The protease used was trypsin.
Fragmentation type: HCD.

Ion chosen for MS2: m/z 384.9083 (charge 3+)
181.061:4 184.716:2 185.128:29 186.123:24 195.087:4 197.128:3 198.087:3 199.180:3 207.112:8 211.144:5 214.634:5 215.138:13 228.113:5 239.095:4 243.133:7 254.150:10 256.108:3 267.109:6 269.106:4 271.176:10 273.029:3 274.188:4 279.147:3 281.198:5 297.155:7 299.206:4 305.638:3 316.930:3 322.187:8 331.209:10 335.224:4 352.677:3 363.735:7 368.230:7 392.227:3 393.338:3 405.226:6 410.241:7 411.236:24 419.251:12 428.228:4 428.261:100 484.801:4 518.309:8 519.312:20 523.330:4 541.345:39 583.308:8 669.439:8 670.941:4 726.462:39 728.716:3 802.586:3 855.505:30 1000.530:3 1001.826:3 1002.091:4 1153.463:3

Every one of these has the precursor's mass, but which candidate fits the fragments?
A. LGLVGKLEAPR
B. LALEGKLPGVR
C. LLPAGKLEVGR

B

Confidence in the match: 99%
Fragment annotation: 274.188 is y2 | 331.209 is y3 | 428.261 is y4 | 214.634 is y4^2 | 541.345 is y5 | 271.176 is y5^2 | 669.439 is y6 | 335.224 is y6^2 | 726.462 is y7 | 363.735 is y7^2 | 855.505 is y8 | 484.801 is y9^2 | 185.128 is b2 | 411.236 is y4-17 | 419.251 is y8-18^2 | 186.123 is internal-GK | 211.144 is internal-LP | 215.138 is internal-LE-28 | 243.133 is internal-LE | 254.150 is internal-PGV | 299.206 is internal-GKL